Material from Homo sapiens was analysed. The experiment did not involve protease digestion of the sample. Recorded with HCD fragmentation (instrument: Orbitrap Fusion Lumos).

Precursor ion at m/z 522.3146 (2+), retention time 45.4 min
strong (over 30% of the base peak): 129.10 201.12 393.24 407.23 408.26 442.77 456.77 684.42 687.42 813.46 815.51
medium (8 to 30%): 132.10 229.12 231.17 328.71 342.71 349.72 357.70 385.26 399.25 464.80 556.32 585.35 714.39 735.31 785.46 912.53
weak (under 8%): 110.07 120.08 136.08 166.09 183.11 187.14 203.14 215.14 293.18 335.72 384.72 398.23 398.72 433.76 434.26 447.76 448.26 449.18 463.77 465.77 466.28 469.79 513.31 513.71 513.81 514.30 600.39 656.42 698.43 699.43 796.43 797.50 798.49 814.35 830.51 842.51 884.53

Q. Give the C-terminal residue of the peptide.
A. The residue is leucine or isoleucine (L/I).

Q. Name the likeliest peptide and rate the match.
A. {"DLKSRNVVI": 0.99}

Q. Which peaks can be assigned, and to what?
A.
* 132.10 = y1
* 201.12 = a2
* 229.12 = b2
* 231.17 = y2
* 357.70 = b6²⁺
* 398.23 = b7-H2O²⁺
* 398.72 = b7-NH3²⁺
* 399.25 = y7-H2O²⁺
* 407.23 = b7²⁺
* 408.26 = y7²⁺
* 447.76 = b8-H2O²⁺
* 448.26 = b8-NH3²⁺
* 456.77 = b8²⁺
* 464.80 = y8²⁺
* 513.31 = precursor-H2O²⁺
* 687.42 = y6
* 714.39 = b6
* 785.46 = a7
* 796.43 = b7-NH3
* 797.50 = y7-H2O
* 798.49 = y7-NH3
* 813.46 = b7
* 815.51 = y7
* 884.53 = a8
* 912.53 = b8

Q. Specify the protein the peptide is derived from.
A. Mitogen-activated protein kinase kinase kinase 20 (MAP3K20, Q9NYL2), residues 133 to 141.